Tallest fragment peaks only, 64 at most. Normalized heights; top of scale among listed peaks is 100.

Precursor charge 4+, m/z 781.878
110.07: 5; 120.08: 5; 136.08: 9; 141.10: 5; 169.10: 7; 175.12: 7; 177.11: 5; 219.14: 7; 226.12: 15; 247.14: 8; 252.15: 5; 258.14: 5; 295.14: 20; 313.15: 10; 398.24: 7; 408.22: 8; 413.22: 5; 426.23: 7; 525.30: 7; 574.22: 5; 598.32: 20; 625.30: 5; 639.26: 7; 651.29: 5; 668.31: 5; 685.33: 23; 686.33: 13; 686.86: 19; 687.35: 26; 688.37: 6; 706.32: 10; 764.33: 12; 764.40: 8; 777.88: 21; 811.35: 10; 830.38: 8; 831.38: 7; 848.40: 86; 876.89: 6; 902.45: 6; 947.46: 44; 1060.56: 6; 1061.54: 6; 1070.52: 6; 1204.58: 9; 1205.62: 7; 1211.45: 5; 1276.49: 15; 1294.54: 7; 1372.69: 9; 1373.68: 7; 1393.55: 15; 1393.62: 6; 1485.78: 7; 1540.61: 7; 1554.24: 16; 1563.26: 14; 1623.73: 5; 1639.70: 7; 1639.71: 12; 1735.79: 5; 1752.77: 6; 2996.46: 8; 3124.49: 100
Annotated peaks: 110.07 = immonium H, 120.08 = immonium F, 136.08 = immonium Y, 141.10 = int. PA-CO, 169.10 = int. PA, 175.12 = y1, 258.14 = int. GSI, 313.15 = int. PAGS, 413.22 = y3, 426.23 = int. PAGSI, 525.30 = int. PAGSIV, 598.32 = y5, 668.31 = y6-NH3, 685.33 = y6, 686.86 = y13 2+, 811.35 = b12-H2O 2+, 830.38 = y7-H2O, 831.38 = y7-NH3, 848.40 = y7, 876.89 = b13 2+, 947.46 = y8, 1060.56 = y9, 1276.49 = b9-H2O, 1372.69 = y13, 1393.55 = b10, 1485.78 = y14, 1639.71 = b12, 1735.79 = b13-NH3, 1752.77 = b13, 3124.49 = parent
Likeliest peptide: ESLC[+305.0682]VREGDVFVIPAGSIVYSANTHR - 35%
Observed mass: 3123.483 Da

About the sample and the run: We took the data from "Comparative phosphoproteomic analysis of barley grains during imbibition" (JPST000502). Conditions of this sample: organism: Hordeum vulgare; strain: Golden Promise; material: embryo; extract: phosphopeptide enrichment (HAMMOC, titania). Digestion protease: trypsin. The measurements were made on TripleTOF 5600.